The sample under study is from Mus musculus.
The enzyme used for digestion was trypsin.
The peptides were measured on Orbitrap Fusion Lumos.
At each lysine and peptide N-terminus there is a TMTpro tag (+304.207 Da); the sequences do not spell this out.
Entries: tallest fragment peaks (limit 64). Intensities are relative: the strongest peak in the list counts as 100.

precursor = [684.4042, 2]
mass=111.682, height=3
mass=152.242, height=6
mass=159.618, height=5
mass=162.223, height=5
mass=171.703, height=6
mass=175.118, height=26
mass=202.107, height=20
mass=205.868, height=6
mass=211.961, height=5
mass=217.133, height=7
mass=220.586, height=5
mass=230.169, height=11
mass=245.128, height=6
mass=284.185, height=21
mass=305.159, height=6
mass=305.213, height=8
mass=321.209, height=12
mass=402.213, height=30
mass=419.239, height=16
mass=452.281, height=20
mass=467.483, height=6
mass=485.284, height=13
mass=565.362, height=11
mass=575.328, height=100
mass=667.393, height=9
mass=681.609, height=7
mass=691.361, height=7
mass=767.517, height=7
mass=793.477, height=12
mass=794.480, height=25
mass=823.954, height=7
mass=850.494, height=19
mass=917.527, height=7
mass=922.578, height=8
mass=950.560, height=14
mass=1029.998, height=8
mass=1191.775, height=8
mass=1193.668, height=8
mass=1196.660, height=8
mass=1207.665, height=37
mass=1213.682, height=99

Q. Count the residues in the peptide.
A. Residue count: 9.

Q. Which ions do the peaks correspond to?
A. 175.118 -> y1, 419.239 -> y3, 575.328 -> y5, 452.281 -> b1, 565.362 -> b2, 793.477 -> b4, 850.494 -> b5, 305.159 -> y2-NH3, 402.213 -> y3-NH3, 305.213 -> whole tag

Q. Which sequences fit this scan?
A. FLLDGVPFR
Posterior probability: 0.99